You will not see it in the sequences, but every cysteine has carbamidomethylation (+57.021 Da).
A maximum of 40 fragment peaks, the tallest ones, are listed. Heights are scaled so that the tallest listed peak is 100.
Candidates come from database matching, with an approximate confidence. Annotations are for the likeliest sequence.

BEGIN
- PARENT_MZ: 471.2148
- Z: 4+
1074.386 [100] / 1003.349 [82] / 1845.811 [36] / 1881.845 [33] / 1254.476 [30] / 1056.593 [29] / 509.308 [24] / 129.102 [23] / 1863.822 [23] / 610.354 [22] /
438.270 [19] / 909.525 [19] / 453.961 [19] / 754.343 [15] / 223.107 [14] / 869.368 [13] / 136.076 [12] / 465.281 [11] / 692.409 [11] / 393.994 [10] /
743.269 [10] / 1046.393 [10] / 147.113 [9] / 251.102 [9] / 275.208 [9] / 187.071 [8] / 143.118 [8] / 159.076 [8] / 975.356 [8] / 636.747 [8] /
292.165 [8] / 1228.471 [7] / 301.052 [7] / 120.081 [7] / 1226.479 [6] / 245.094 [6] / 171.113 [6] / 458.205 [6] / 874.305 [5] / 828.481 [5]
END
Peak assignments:
mz,ion
147.11,y1
275.21,y2
438.27,y3
509.31,y4
610.35,y5
159.08,b2
743.27,b7
874.31,b8
1003.35,b9
1074.39,b10
129.10,y1-H2O
1254.48,b12-H2O
975.36,a9
1046.39,a10
1881.85,precursor
143.12,int(AV-CO)
171.11,int(AV)
292.17,int(YK)
120.08,immonium F
136.08,immonium Y
Best candidate: SAVGFNEMEAPTTAYKK and a calcium ion in place of two protons (+37.947 Da), position not fixed by the fragments (very likely, 90%)
Observed mass: 1880.830 Da

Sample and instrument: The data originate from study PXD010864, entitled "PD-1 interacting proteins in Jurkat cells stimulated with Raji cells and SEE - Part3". The biological source of the sample is Homo sapiens. Affinity purification-mass spectrometry of Twin-Strep-tagged PD-1 expressed in Jurkat T cells to define the PD-1 interactome after contact with Raji B cells, with or without PD-L1 and the superantigen SEE. Cells were lysed before or 2 and 5 min after contact, with untagged PD-1 Jurkat cells as specificity controls, in three biological replicates. The runs here are peak lists from data-dependent runs used for spectral library building. The sample: strain: Jurkat T cells with Raji B cells; material: cell lysate; extract: Strep-Tactin affinity purification of PD-1 complexes. Proteolysis: trypsin. Instrument used: Orbitrap Fusion Lumos. Charge deconvolution was applied to those fragments whose charge was readable.